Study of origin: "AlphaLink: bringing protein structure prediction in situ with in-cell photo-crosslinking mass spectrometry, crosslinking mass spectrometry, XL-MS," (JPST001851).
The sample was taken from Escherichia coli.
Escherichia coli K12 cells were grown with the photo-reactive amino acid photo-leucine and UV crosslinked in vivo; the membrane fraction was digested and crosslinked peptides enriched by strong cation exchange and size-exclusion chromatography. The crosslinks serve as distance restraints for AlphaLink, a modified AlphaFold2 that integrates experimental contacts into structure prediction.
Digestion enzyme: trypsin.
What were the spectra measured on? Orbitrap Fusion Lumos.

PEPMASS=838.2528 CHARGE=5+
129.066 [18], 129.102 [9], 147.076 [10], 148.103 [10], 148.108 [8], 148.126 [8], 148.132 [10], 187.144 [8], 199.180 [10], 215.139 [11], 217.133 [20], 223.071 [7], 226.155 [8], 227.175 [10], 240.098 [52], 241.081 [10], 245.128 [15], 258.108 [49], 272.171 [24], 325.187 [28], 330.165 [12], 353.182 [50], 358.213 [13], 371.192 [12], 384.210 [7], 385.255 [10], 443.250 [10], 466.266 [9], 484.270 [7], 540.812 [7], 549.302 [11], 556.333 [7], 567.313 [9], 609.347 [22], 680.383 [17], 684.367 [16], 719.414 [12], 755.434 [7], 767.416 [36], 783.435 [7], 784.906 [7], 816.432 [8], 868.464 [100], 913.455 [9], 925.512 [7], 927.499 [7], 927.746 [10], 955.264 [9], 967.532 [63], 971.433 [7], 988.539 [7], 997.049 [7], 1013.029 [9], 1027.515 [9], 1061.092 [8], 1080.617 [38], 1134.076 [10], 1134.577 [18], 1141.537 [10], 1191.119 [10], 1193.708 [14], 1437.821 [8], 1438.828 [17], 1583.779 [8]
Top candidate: EQIITLDLPKDTEEEAAAVKQAIGDAPFLLVTSASHLPR
Reliability: probable
Backbone bonds with an ion: 15 of 38
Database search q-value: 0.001
Residues whose order the peaks leave open: E1-Q2, I4-A16, A17-V19, Q21-A26, P27-F28, S35-H36, P38-R39
Ions assigned: 187.144 internal-IT-CO; 199.180 internal-II-CO; 215.139 internal-IT; 217.133 internal-PF-CO; 226.155 internal-PK; 227.175 internal-II; 240.098 b2-H2O; 241.081 b2-NH3; 245.128 internal-PF; 258.108 b2; 272.171 y2; 330.165 internal-TLD; 353.182 b3-H2O; 358.213 internal-PFL; 371.192 b3; 384.210 y7 2+; 385.255 y3; 443.250 internal-ITLD; 466.266 b4-H2O; 540.812 y10 2+; 567.313 b5-H2O; 609.347 y5; 680.383 y6; 719.414 y13 2+; 767.416 y7; 868.464 y8; 913.455 b16 2+; 967.532 y9; 988.539 y19-NH3 2+; 997.049 y19 2+; 1061.092 y20 2+; 1080.617 y10; 1193.708 y11; 1437.821 y13